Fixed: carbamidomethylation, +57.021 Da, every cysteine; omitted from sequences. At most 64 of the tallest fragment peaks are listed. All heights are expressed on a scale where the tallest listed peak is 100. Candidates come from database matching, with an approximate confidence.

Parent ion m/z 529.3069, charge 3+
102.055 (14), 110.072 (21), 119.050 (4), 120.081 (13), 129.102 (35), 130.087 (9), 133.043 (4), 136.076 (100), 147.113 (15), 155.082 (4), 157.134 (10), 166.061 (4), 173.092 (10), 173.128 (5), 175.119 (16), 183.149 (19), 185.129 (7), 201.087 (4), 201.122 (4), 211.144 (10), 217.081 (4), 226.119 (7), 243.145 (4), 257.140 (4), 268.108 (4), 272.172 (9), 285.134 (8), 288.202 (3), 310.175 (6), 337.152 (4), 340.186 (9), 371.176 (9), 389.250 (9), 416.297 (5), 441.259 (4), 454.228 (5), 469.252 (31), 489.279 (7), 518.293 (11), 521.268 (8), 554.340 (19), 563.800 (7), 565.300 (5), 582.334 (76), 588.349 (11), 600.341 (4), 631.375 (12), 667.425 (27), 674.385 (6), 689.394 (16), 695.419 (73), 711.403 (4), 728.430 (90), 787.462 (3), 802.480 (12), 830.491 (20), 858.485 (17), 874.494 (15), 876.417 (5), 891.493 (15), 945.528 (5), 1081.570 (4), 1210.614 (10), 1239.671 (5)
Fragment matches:
- 147.11: y1
- 389.25: y3
- 518.29: y4
- 631.38: y5
- 728.43: y6
- 891.49: y7
- 469.25: b4
- 582.33: b5
- 695.42: b6
- 858.49: b7
- 129.10: y1-H2O
- 130.09: y1-NH3
- 711.40: y6-NH3
- 441.26: a4
- 554.34: a5
- 667.43: a6
- 830.49: a7
- 183.15: int(PL-CO)
- 211.14: int(PL)
- 243.15: int(NK)
- 340.19: int(PLE)
- 454.23: int(PLEN)
- 102.06: E immonium
- 136.08: Y immonium
Putative peptide: RPSQLLYPLENKK (confidence 99%)
Modified residues: none
Molecular formula: C72H120N20O20
Error: +0.1 ppm
Explained intensity: 68%
Cleavages seen: 8 of 12
Organism: Homo sapiens
Order taken from the database: R1-Q4, N11-K12

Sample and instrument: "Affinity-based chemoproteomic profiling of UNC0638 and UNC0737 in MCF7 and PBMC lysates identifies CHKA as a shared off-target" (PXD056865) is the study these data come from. Sampled organism(s): Homo sapiens. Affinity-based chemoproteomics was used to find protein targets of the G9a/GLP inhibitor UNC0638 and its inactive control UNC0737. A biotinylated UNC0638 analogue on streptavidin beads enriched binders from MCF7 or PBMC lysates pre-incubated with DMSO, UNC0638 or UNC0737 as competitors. Experimental condition: strain: MCF7; material: whole cell lysate; extract: affinity pull-down on immobilised UNC0965 (biotinylated UNC0638). Enzyme used for proteolysis: trypsin. MS used: Q Exactive. Peaks come from MaxQuant's processed lists, in which most multiply charged fragments are given as 1+.